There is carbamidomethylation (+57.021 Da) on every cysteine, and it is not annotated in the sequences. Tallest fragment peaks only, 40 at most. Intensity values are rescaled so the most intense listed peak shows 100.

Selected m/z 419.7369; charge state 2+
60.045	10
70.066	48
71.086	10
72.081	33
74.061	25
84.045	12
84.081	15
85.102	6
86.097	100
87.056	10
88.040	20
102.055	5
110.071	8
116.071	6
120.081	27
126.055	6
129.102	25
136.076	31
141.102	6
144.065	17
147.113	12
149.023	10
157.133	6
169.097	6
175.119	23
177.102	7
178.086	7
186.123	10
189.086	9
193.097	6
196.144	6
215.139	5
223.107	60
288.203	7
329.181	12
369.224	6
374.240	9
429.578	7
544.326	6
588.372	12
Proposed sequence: SYTINLK
Match probability: 0.95
Modifications: none
Formula: C38H63N9O12
Precursor error: -0.4 ppm
Backbone bonds with an ion: 3 of 6
Protein: NADH:ubiquinone oxidoreductase intermediate-associated protein 30 domain-containing protein (PTTT1_LOCUS37706, A0A8J9X6I5)
Residues: 184-190
Protein's organism: Phaeodactylum tricornutum
Neutral mass: 837.459 Da
Fragment annotation: 86.097: imm(L/I), 223.107: a2, 136.076: imm(Y), 129.102: y1-H2O, 74.061: imm(T), 84.081: imm(K-NH3), 147.113: y1, 588.372: y5, 329.181: internal TIN, 87.056: imm(N), 60.045: a1, 374.240: y3

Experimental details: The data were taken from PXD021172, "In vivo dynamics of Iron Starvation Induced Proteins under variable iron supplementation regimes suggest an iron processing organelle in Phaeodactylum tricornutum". Sample organism: Phaeodactylum tricornutum. The protein sample was treated with trypsin for digestion. Instrument of acquisition: Q Exactive Plus.